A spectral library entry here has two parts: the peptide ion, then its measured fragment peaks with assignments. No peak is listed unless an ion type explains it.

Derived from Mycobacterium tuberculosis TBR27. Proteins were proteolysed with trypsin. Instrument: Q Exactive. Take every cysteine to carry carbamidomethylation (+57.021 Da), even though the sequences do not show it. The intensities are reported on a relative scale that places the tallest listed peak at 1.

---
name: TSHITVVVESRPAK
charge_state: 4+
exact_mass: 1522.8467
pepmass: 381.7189
ions:
  129.102: 0.144  # y1-H2O
  130.087: 0.124  # y1-NH3
  147.113: 0.100  # y1
  171.149: 0.468  # internal-VV-CO
  199.144: 0.210  # internal-VV
  201.124: 0.233  # y2-NH3
  225.098: 0.216  # internal-SH
  229.118: 0.097  # internal-VE
  251.150: 0.104  # internal-HI
  279.671: 0.081  # y5 2+
  308.135: 0.188  # b3-H2O
  315.204: 0.134  # y3
  326.146: 0.363  # b3
  335.186: 0.181  # y6-H2O 2+
  338.183: 0.099  # internal-SHI
  344.195: 0.112  # y6 2+
  373.183: 0.094  # internal-ESR
  393.727: 0.347  # y7 2+
  421.218: 0.128  # b4-H2O
  439.229: 0.255  # b4
  443.263: 0.131  # y8 2+
  522.268: 0.295  # b5-H2O
  540.270: 0.171  # b5
  558.336: 0.648  # y5
  621.334: 0.205  # b6-H2O
  639.348: 0.137  # b6
  669.369: 0.115  # y6-H2O
  670.361: 0.095  # y6-NH3
  687.379: 1.000  # y6
  786.444: 0.334  # y7
  885.520: 0.095  # y8
Certainty: almost certain

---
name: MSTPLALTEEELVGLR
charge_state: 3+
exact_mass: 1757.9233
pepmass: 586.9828
ions:
  175.119: 1.000  # y1
  282.180: 0.284  # internal-PLA
  288.203: 0.181  # y2
  345.223: 0.933  # y3
  444.291: 0.935  # y4
  557.375: 0.595  # y5
  686.415: 0.492  # y6
Certainty: almost certain

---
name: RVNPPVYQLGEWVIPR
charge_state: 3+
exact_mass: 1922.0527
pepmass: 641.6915
ions:
  120.081: 0.045  # b2-NH3 2+
  136.076: 0.574  # immonium Y
  159.092: 0.257  # immonium W
  175.119: 0.134  # y1
  187.071: 0.060  # internal-GE
  234.141: 0.054  # b4 2+
  255.145: 0.108  # y2-NH3
  272.172: 0.413  # y2
  282.666: 0.099  # b5 2+
  292.129: 0.214  # internal-YQ
  300.156: 0.039  # internal-LGE
  327.192: 0.046  # y5-NH3 2+
  332.201: 0.046  # b6 2+
  370.220: 0.353  # b3
  373.151: 0.082  # internal-GEW
  385.255: 0.267  # y3
  413.733: 0.059  # b7 2+
  472.218: 0.071  # internal-GEWV
  477.761: 0.089  # b8 2+
  484.325: 0.334  # y4
  562.815: 0.051  # b10 2+
  585.305: 0.091  # internal-PPVYQ
  635.399: 0.274  # a6
  663.394: 1.000  # b6
  670.404: 0.455  # y5
  720.376: 0.040  # b12 2+
  798.467: 0.099  # a7
  799.452: 0.166  # y6
  826.457: 0.291  # b7
  856.467: 0.879  # y7
  926.523: 0.103  # a8
  954.515: 0.429  # b8
  969.553: 0.329  # y8
  1067.599: 0.048  # b9
  1080.577: 0.064  # y9-NH3
  1097.612: 0.045  # y9
  1253.665: 0.152  # b11
Certainty: almost certain

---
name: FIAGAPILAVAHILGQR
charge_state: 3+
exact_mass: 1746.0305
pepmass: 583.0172
ions:
  120.081: 0.745  # immonium F
  175.119: 0.066  # y1
  183.149: 0.665  # internal-PI-CO
  211.144: 0.666  # internal-PI
  233.165: 1.000  # a2
  261.159: 0.174  # b2
  297.155: 0.058  # internal-AGAP
  324.229: 0.148  # internal-PIL
  339.204: 0.069  # internal-GAPI
  360.200: 0.058  # y3
  395.266: 0.167  # internal-APIL
  473.283: 0.127  # y4
  539.330: 0.198  # y10 2+
  586.366: 0.128  # y5
  644.402: 0.258  # y12 2+
  723.426: 0.328  # y6
  743.947: 0.114  # y15 2+
  794.468: 0.423  # y7
  893.539: 0.291  # y8
  964.565: 0.558  # y9
  1077.647: 0.272  # y10
Certainty: almost certain